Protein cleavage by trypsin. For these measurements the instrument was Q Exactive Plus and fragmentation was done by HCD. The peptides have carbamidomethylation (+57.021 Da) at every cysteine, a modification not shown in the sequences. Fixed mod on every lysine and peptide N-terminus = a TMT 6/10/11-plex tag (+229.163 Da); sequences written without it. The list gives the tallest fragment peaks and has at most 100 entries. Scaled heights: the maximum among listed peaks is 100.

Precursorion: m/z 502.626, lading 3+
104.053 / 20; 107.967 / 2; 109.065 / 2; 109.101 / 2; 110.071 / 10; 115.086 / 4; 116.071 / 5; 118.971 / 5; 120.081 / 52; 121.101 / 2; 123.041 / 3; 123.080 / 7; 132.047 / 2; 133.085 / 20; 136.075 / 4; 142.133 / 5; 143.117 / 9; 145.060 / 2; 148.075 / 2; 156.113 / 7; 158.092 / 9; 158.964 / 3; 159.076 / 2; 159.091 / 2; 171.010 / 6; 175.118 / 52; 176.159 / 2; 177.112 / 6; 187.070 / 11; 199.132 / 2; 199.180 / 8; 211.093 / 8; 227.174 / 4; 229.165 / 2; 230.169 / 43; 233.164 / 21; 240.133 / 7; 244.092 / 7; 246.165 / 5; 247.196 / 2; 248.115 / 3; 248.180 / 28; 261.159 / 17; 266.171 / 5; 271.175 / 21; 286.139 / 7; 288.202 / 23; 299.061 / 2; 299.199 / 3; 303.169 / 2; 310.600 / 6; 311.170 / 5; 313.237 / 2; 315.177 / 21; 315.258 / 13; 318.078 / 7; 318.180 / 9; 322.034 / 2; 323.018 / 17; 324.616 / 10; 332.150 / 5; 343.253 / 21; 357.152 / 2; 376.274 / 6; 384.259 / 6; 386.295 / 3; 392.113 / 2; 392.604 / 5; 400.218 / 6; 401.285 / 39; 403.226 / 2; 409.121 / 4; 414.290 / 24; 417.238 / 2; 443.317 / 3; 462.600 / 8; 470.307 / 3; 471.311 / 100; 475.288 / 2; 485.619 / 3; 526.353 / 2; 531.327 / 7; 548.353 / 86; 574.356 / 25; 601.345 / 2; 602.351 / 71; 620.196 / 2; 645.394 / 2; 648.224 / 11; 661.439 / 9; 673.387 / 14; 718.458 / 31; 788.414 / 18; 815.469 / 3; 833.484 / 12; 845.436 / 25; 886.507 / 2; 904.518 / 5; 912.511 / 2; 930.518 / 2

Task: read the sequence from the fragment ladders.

The precursor sits at m/z 502.626 with charge 3+, so the neutral mass is 1504.856 Da.

The y ions, taken from the C-terminus, build up from water plus a proton (19.018):
y1 175.118: +156.100 = R
y2 288.202: +113.084 = L/I
y3 401.285: +113.083 = L/I
y4 548.353: +147.068 = F
y5 661.439: +113.086 = L/I
y6 718.458: +57.019 = G
y7 833.484: +115.026 = D
y8 904.518: +71.034 = A
Subtracting the last y ion from MH+: 601.35 = a gap, not read here

b series, read from the N-terminus, beginning at a proton (1.007):
b1 343.253: +342.246 = L/I with the terminal +229.16
b2 414.290: +71.037 = A
b3 471.311: +57.021 = G
b4 602.351: +131.040 = M
b5 673.387: +71.036 = A
b6 788.414: +115.027 = D
b7 845.436: +57.022 = G

Matched peptide: LAGMADGLFLLR. Calculated mass: 1504.864 Da. The masses do not tell L from I, so that choice is not read from the ladders.

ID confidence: 99%
Peak labels: y_1 175.118 | y_2 288.202 | y_3 401.285 | y_4 548.353 | y_5 661.439 | y_6 718.458 | y_7 833.484 | y_8 904.518 | b_1 343.253 | b_2 414.290 | b_3 471.311 | b_4 602.351 | b_5 673.387 | b_6 788.414 | b_7 845.436 | y_1-NH3 158.092 | y_2-NH3 271.175 | y_3-NH3 384.259 | y_4-NH3 531.327 | y_7-H2O 815.469 | y_8-H2O 886.507 | a_1 315.258 | a_2 386.295 | a_3 443.317 | a_4 574.356 | a_5 645.394 | internal AD-CO 159.076 | internal AD 187.070 | internal LL-CO 199.180 | internal LL 227.174 | internal LF-CO 233.164 | internal ADG 244.092 | internal LF 261.159 | internal DGL 286.139 | internal GLF 318.180 | Imm-M 104.053 | Imm-F 120.081 | tag ion 230.169